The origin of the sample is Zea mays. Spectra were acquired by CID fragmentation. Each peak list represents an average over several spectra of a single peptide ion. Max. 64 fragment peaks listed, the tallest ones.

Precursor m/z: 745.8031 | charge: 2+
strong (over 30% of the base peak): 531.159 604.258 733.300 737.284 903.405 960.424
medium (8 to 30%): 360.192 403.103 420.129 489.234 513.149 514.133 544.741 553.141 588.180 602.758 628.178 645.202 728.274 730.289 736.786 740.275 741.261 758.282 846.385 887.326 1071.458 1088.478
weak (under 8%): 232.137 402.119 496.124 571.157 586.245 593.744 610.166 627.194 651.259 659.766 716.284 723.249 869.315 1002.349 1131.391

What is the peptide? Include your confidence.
{"GDDDQGGLEDEQGR": "99%"}

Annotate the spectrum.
[(960.424, "y9"), (733.300, "y6"), (604.258, "y5"), (903.405, "y8"), (737.284, "precursor-NH3++"), (531.159, "b5"), (736.786, "precursor-H2O++"), (846.385, "y7"), (758.282, "b8"), (403.103, "b4"), (489.234, "y4"), (887.326, "b9"), (544.741, "y10++"), (588.180, "b6"), (514.133, "b5-NH3"), (1088.478, "y10"), (513.149, "b5-H2O"), (740.275, "b8-H2O"), (741.261, "b8-NH3"), (628.178, "b7-NH3"), (645.202, "b7"), (360.192, "y3"), (1071.458, "y10-NH3"), (730.289, "a8"), (232.137, "y2"), (1002.349, "b10"), (571.157, "b6-NH3"), (593.744, "y11-NH3++"), (659.766, "y12++"), (651.259, "y12-NH3++"), (1131.391, "b11"), (627.194, "b7-H2O"), (869.315, "b9-H2O"), (586.245, "y5-H2O")]